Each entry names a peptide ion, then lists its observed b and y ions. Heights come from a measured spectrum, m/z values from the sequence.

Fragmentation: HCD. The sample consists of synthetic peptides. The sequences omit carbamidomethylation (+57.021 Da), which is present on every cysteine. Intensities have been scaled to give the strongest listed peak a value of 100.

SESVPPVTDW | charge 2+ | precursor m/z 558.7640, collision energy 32
205.097 72 y1
217.082 40 b2
304.114 24 b3
320.124 23 y2
421.172 7 y3
500.235 3 b5
597.288 6 b6
617.293 11 y5
696.356 9 b7
714.346 100 y6

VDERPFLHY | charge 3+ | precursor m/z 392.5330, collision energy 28
182.081 7 y1
215.103 4 b2
250.627 1 b4++
299.153 1 b5++
319.140 25 y2
338.676 1 y5++
416.727 6 y6++
429.229 1 b7++
432.224 2 y3
481.248 44 y7++
497.759 1 b8++
500.246 1 b4
538.762 100 y8++
579.293 1 y4
676.345 4 y5
744.367 1 b6
832.446 1 y6
857.452 2 b7

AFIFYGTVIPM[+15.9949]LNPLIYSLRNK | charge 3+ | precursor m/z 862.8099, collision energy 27
219.113 44 b2
261.156 7 y2
332.197 40 b3
479.265 10 b4
642.329 8 b5
699.350 4 b6
780.436 13 y6
787.940 100 y13++
800.398 4 b7
844.482 40 y14++
894.016 13 y15++
944.540 16 y16++
973.051 64 y17++
1054.582 40 y18++
1103.657 13 y9
1128.116 31 y19++
1184.658 5 y20++
1217.700 4 y10
1574.872 18 y13